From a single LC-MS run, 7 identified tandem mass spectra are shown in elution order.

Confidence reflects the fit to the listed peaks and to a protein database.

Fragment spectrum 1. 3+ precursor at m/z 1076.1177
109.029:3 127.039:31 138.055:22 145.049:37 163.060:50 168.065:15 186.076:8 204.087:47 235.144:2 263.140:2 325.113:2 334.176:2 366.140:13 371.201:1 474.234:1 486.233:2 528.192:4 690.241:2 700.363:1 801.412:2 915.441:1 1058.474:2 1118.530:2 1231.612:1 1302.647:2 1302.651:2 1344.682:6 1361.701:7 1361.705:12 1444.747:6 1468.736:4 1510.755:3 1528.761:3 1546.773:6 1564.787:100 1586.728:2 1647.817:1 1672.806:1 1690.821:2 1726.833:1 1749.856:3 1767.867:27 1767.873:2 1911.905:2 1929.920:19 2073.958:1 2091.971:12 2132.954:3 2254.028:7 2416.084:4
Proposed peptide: VYALN[+1864.6342]TTLDHSK
Confidence: very likely, 90%
Precursor mass error: -0.5 ppm
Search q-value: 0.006
Peak annotations: oxonium HexNAc fragment = 138.06 | oxonium HexNAc-2H2O = 168.07 | oxonium HexNAc-H2O = 186.08 | oxonium HexNAc = 204.09 | a2+ = 235.14 | b2+ = 263.14 | b3+ = 334.18 | oxonium HexHexNAc = 366.14 | y3+ = 371.20 | y4+ = 486.23 | oxonium Hex2HexNAc = 528.19 | y6+ = 700.36 | y7+ = 801.41 | y8+ = 915.44 | Y0+ = 1361.71 | Y1+ = 1564.79 | Y2+ = 1767.87 | Y3+ = 1929.92 | Y4+ = 2091.97 | Y5+ = 2254.03

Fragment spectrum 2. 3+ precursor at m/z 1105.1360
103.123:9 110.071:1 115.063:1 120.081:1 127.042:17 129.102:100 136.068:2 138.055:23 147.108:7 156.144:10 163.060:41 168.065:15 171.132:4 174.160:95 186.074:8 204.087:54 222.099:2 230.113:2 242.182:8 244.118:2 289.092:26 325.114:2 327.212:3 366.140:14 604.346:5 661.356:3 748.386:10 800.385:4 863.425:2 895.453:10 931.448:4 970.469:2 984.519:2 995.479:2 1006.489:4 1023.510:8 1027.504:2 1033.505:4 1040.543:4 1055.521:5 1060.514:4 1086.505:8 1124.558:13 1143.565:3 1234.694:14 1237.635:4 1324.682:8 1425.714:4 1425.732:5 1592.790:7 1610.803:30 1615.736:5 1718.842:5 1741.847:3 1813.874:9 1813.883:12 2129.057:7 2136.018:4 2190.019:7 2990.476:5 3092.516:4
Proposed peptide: N[+1702.5813]ATSLTQFSADSLQK
Confidence: very likely, 90%
Precursor mass error: +3.0 ppm
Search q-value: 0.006
Peak annotations: imm. F = 120.08 | y1-H2O+ = 129.10 | oxonium HexNAc fragment = 138.06 | oxonium HexNAc-2H2O = 168.07 | oxonium HexNAc-H2O = 186.07 | oxonium HexNAc = 204.09 | oxonium HexHexNAc = 366.14 | y6+ = 661.36 | y7+ = 748.39 | b8+ = 863.43 | y8+ = 895.45 | y9-NH3+ = 1006.49 | y9+ = 1023.51 | y10+ = 1124.56 | y11+ = 1237.64 | y12+ = 1324.68 | y13+ = 1425.71 | Y0+ = 1610.80 | Y1+ = 1813.88

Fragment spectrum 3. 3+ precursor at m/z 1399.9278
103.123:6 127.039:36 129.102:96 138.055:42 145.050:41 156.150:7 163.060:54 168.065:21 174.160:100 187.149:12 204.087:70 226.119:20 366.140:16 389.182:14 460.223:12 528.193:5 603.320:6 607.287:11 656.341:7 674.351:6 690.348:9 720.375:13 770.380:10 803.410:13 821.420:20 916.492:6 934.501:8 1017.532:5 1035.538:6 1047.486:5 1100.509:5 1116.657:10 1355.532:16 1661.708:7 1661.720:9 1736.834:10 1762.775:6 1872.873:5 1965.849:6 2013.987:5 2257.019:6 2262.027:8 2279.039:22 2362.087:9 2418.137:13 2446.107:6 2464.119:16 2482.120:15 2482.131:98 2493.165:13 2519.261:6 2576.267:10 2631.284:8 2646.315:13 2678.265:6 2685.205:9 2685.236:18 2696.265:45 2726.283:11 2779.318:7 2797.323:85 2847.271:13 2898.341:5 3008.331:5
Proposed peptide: TLPQYAFITPN[+1702.5813]M[+15.9949]TNDGHDSNIK selected as M+2
Confidence: very likely, 90%
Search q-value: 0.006
Peak annotations: y1-H2O+ = 129.10 | oxonium HexNAc fragment = 138.06 | oxonium HexNAc-2H2O = 168.07 | oxonium HexNAc = 204.09 | oxonium HexHexNAc = 366.14 | internal PQY = 389.18 | oxonium Hex2HexNAc = 528.19 | b5+ = 603.32 | internal PQYAF = 607.29 | b6-H2O+ = 656.34 | b6+ = 674.35 | internal PQYAFI = 720.38 | y7+ = 770.38 | b7-H2O+ = 803.41 | b7+ = 821.42 | b8-H2O+ = 916.49 | b8+ = 934.50 | b9-H2O+ = 1017.53 | y10+ = 1100.51 | y17-H2O+ = 1872.87 | y20-NH3+ = 2262.03 | y20+ = 2279.04 | Y0+ = 2493.17 | Y1+ = 2696.27

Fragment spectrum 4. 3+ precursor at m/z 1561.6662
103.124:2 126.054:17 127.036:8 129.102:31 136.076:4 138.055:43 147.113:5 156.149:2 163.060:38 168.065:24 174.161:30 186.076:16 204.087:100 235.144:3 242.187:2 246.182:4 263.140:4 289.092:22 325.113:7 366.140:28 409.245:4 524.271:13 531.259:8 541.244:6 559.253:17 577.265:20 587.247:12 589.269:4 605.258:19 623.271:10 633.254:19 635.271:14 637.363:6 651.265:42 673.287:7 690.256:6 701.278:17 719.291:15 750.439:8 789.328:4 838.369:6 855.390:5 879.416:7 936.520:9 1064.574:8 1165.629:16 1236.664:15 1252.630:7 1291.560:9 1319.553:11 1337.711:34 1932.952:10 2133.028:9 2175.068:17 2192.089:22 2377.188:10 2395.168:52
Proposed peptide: YVYNDTVTATQWLIDYVK plus an N-glycan near 2491 Da; its composition is open
Confidence: very likely, 90%
Peak annotations: y1-H2O+ = 129.10 | imm. Y = 136.08 | oxonium HexNAc fragment = 138.06 | y1+ = 147.11 | oxonium HexNAc-2H2O = 168.07 | oxonium HexNAc-H2O = 186.08 | oxonium HexNAc = 204.09 | a2+ = 235.14 | y2+ = 246.18 | b2+ = 263.14 | oxonium HexHexNAc = 366.14 | y3+ = 409.25 | y4+ = 524.27 | y5+ = 637.36 | y6+ = 750.44 | b7-NH3+ = 838.37 | b7+ = 855.39 | y7+ = 936.52 | y8+ = 1064.57 | y9+ = 1165.63 | y10+ = 1236.66 | y11+ = 1337.71 | Y0+ = 2192.09 | Y1+ = 2395.17

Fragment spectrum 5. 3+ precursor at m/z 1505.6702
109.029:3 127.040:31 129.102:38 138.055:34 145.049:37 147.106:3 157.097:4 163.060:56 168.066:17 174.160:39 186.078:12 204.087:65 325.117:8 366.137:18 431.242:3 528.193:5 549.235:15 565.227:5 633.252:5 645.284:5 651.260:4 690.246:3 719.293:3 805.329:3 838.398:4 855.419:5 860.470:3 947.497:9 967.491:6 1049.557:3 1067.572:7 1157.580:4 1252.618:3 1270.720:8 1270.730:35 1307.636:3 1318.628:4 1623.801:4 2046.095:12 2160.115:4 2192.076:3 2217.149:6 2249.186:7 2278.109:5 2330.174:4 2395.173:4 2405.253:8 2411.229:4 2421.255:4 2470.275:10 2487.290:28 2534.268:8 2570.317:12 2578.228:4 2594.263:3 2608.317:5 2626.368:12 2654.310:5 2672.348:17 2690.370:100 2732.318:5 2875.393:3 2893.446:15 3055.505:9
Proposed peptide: GVESTGNPILVLM[+15.9949]N[+2026.6870]VSSTLQHFK selected as M+1
Confidence: very likely, 90%
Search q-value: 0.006
Peak annotations: a2+ = 129.10 | oxonium HexNAc fragment = 138.06 | b2+ = 157.10 | oxonium HexNAc-2H2O = 168.07 | oxonium HexNAc-H2O = 186.08 | oxonium HexNAc = 204.09 | oxonium HexHexNAc = 366.14 | y3+ = 431.24 | oxonium Hex2HexNAc = 528.19 | b7+ = 645.28 | b9-NH3+ = 838.40 | b9+ = 855.42 | y7+ = 860.47 | y8+ = 947.50 | b11-H2O+ = 1049.56 | b11+ = 1067.57 | y21-NH3++ = 1157.58 | y11+ = 1307.64 | Y0+ = 2487.29 | Y1+ = 2690.37 | Y2+ = 2893.45 | Y3+ = 3055.51

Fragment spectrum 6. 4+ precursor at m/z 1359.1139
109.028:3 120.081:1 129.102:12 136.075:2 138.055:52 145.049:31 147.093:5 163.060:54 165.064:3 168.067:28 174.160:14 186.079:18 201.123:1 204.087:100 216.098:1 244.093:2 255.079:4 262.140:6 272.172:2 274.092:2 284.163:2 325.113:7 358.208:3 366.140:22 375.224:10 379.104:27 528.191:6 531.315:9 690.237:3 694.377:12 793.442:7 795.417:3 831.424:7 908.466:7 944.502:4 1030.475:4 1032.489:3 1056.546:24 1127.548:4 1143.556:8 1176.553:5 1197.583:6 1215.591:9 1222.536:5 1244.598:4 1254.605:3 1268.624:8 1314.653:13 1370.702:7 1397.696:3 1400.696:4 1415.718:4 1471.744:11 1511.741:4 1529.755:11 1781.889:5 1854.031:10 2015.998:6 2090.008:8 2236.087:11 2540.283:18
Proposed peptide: ENLFFNHQLAVTNPVSNYTTNVFDVYGVIDK plus an N-glycan near 1874 Da; its composition is open, taking the precursor as the M+1 isotope peak
Confidence: very likely, 90%
Peak annotations: imm. F = 120.08 | y1-H2O+ = 129.10 | imm. Y = 136.08 | oxonium HexNAc fragment = 138.06 | oxonium HexNAc-2H2O = 168.07 | oxonium HexNAc-H2O = 186.08 | internal VT = 201.12 | oxonium HexNAc = 204.09 | a2+ = 216.10 | b2+ = 244.09 | y2+ = 262.14 | oxonium HexHexNAc = 366.14 | y3+ = 375.22 | oxonium Hex2HexNAc = 528.19 | y5+ = 531.32 | y6+ = 694.38 | y7+ = 793.44 | y8+ = 908.47 | b8+ = 1030.48 | Y3++++ = 1032.49 | b9+ = 1143.56 | b10-NH3+ = 1197.58 | Y1+++ = 1254.61 | y25++ = 1397.70 | b13-NH3+ = 1511.74

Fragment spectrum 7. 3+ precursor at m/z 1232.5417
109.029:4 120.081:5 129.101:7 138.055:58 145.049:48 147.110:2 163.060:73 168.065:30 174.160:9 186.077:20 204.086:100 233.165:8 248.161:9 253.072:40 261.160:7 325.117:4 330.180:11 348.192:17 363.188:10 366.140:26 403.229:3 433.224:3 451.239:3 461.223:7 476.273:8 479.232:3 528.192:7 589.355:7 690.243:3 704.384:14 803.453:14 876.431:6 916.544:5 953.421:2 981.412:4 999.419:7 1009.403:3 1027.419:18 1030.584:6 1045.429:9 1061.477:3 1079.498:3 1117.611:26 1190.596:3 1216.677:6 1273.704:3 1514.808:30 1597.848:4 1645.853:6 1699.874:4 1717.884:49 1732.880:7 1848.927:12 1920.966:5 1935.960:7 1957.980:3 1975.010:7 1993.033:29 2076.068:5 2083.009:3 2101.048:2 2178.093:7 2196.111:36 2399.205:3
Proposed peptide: FISMPSN[+1702.5813]VSNIVDLLDTK
Confidence: very likely, 90%
Precursor mass error: -0.5 ppm
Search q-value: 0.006
Peak annotations: imm. F = 120.08 | y1-H2O+ = 129.10 | oxonium HexNAc fragment = 138.06 | y1+ = 147.11 | oxonium HexNAc-2H2O = 168.07 | oxonium HexNAc-H2O = 186.08 | oxonium HexNAc = 204.09 | a2+ = 233.17 | y2+ = 248.16 | b2+ = 261.16 | b3-H2O+ = 330.18 | b3+ = 348.19 | y3+ = 363.19 | oxonium HexHexNAc = 366.14 | a4+ = 451.24 | b4-H2O+ = 461.22 | y4+ = 476.27 | b4+ = 479.23 | oxonium Hex2HexNAc = 528.19 | y5+ = 589.36 | y6+ = 704.38 | y7+ = 803.45 | b8+ = 876.43 | y8+ = 916.54 | y9+ = 1030.58 | y10+ = 1117.61 | b11+ = 1190.60 | y11+ = 1216.68 | y14+ = 1514.81 | y15+ = 1645.85 | y16+ = 1732.88 | Y0+ = 1993.03 | Y1+ = 2196.11 | Y2+ = 2399.21

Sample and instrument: Enzyme: trypsin.